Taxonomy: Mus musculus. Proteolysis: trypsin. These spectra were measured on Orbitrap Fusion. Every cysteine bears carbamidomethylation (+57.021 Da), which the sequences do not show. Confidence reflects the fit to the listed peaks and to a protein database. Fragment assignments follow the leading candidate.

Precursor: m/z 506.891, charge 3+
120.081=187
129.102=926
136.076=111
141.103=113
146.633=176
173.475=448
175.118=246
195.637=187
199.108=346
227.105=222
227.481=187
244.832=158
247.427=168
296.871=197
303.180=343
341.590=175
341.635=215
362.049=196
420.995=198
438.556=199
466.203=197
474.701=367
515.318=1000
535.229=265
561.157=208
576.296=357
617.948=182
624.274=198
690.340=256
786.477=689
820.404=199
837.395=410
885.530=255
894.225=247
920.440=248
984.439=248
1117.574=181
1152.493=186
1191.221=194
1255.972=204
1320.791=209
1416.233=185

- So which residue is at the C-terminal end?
  R, that is, arginine.

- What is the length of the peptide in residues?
  The peptide has 12 residues.

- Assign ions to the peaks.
  120.081 is immonium F, 175.118 is y(1), 199.108 is a(2), 227.105 is b(2), 303.180 is y(2), 341.635 is b(6) 2+, 535.229 is b(5), 576.296 is y(4), 690.340 is y(5), 837.395 is y(6), 920.440 is y(7)-CH4SO, 984.439 is y(7), 1152.493 is b(10)-CH4SO

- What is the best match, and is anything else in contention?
  PENGHM[+15.9949]FNCIQR [99%]

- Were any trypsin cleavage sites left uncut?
  No, none.